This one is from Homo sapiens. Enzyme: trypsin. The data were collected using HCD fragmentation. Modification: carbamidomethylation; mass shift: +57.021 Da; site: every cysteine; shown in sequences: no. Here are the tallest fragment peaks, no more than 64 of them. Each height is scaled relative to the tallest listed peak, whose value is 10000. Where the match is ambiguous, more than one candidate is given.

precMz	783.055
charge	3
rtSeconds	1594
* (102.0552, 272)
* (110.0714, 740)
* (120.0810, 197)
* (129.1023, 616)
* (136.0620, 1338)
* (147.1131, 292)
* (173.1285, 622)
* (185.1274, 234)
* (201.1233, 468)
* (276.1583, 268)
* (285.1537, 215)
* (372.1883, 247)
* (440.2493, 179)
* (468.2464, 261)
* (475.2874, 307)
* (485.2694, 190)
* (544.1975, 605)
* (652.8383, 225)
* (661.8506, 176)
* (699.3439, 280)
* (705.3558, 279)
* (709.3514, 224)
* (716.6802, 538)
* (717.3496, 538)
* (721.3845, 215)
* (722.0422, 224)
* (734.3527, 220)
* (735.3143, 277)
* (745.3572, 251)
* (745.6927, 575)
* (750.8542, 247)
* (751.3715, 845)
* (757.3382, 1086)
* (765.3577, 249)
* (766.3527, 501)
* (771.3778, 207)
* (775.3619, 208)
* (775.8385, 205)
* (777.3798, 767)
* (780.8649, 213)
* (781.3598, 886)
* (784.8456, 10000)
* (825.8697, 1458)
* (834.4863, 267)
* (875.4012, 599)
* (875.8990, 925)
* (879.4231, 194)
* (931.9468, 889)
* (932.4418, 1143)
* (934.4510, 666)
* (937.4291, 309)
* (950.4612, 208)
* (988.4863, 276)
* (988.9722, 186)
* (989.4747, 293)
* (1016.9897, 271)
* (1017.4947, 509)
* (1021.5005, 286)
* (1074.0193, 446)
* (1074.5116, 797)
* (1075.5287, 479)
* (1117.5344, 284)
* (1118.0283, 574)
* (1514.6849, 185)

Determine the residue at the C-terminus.
K = lysine.

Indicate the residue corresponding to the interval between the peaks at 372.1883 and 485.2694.
For a gap of 113.0811, the match is leucine or isoleucine (L/I), with residue mass 113.0841.

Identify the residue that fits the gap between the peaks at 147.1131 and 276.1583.
The step is 129.0452; glutamate (E) has residue mass 129.0426 and matches it.

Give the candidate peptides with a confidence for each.
LSNGLLVHGPQCHSENEAKEK
Reliability: 0.99

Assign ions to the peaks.
102.0552 imm. E, 110.0714 imm. H, 129.1023 y1-H2O, 147.1131 y1, 173.1285 a2, 201.1233 b2, 276.1583 y2, 285.1537 internal NGL, 372.1883 b4, 468.2464 b5-NH3, 475.2874 y4, 485.2694 b5, 745.3572 y20+++, 745.6927 y20+++ M+1, 757.3382 y13++, 777.3798 p-NH3+++, 825.8697 y14++, 834.4863 b8, 875.4012 y15++, 875.8990 y15++ M+1, 931.9468 y16++, 932.4418 y16++ M+1, 934.4510 y8, 988.4863 y17++, 1016.9897 y18++, 1017.4947 y18++ M+1, 1074.0193 y19++, 1074.5116 y19++ M+1, 1117.5344 y20++, 1118.0283 y20++ M+1